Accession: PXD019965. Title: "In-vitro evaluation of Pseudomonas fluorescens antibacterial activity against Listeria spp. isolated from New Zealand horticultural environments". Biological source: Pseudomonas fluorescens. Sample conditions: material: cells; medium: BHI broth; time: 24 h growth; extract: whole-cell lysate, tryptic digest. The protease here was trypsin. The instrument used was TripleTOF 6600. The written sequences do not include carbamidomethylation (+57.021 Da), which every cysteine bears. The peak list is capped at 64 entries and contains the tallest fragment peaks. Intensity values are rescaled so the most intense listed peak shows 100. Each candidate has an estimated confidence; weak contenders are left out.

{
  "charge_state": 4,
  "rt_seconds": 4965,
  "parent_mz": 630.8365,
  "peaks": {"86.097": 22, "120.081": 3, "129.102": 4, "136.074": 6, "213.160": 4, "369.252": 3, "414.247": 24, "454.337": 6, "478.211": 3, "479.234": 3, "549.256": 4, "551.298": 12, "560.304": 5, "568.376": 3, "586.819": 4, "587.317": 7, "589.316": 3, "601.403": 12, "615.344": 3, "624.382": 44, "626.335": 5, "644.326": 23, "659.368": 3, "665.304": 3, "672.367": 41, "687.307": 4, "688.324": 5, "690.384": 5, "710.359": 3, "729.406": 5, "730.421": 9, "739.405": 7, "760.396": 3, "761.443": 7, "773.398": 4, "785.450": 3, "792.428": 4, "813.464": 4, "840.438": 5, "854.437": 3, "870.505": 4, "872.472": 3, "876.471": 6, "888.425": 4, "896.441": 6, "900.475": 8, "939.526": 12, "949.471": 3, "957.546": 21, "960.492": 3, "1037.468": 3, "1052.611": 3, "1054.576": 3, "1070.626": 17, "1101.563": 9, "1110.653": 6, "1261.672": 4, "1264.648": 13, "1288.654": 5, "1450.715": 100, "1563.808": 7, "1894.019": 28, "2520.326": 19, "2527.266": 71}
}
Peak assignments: 414.247 -> y4+; 624.382 -> y6+; 739.405 -> y7+; 876.471 -> y8+; 1101.563 -> y10+; 551.298 -> y10++; 586.819 -> y11++; 644.326 -> y12++; 1450.715 -> y13+; 1563.808 -> y14+; 854.437 -> y16++; 760.396 -> y21+++; 454.337 -> b4+; 601.403 -> b5+; 870.505 -> b8+; 957.546 -> b9+; 1070.626 -> b10+; 773.398 -> y14-H2O++; 939.526 -> b9-H2O+; 1052.611 -> b10-H2O+; 626.335 -> precursor-H2O++++; 2520.326 -> precursor+; 213.160 -> int LV; 86.097 -> imm. L/I; 120.081 -> imm. F; 136.074 -> imm. Y
Rank 1: LKLVFPDGSLYDAPQHDPLPAAR
Probability: 0.99
Molecular formula: C116H178N30O33
Mass error: -0.1 ppm
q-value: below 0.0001
Observed mass: 2519.317 Da
Order taken from the database: L1-K2, L3-V4, P6-D7, P14-Q15, P18-L19, P20-R23